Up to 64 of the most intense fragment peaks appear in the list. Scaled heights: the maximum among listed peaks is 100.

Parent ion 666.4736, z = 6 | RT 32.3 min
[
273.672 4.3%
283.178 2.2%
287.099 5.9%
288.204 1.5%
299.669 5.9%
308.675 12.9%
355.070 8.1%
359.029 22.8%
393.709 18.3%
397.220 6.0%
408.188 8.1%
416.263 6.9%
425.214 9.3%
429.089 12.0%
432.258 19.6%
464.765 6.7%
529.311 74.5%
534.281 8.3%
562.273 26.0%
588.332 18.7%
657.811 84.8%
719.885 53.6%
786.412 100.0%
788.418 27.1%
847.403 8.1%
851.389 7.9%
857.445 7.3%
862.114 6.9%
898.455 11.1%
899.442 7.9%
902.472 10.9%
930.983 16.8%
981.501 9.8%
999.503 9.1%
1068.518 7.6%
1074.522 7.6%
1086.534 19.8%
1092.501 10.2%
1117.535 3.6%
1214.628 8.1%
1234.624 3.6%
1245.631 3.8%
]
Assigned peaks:
y2 +LR	288.204
y4 +GS	432.258
y5 +P	529.311
y6(2+) +S	308.675
y9(2+) +PSK	464.765
y17(2+)	902.472
y18(2+) +G	930.983
b3 +NGD	287.099
y6-18(2+)	299.669
What it could be:
#1 NGDNNSSNHNGEGNGPSSHSAVGPSFTGRTEPSKSPGSLR, probability 0.60
#2 other, probability 0.40
Observed mass: 3992.798 Da

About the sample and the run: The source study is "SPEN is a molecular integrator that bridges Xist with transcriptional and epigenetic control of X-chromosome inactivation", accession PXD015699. organism=Mus musculus. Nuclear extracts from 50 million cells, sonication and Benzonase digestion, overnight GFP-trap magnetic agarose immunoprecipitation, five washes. Recorded for this sample: material: nuclear extract; extract: GFP-trap immunoprecipitate. The enzyme used for digestion was trypsin. Mass spectrometer Q Exactive HF-X, fragmentation HCD.